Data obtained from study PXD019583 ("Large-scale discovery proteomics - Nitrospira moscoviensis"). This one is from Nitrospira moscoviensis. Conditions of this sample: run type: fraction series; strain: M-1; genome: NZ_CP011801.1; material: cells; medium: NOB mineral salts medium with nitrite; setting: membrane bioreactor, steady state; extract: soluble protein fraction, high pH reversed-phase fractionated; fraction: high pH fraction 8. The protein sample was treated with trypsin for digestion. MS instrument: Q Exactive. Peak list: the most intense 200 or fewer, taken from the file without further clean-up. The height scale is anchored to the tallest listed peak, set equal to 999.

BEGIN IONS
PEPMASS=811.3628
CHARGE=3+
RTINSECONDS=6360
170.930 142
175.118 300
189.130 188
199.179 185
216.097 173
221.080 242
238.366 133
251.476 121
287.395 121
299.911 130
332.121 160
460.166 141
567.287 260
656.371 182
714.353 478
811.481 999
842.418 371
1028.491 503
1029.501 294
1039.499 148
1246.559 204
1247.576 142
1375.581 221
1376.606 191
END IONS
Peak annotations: y(1) 175.118, b(2) 216.097, b(4) 460.166, y(4) 567.287, y(5) 714.353, y(6) 842.418, y(7) 1028.491, y(7)+i 1029.501, y(9) 1246.559
ID: NTEDWANLIESMWQFQYTR - good, 90%
Molecular formula: C109H154N28O34S; Share of listed intensity explained: 45%; Bond coverage: 8 of 18; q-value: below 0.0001; Residues whose order the peaks leave open: N1-T2, E3-D4, W5-E10, S11-M12, Q16-T18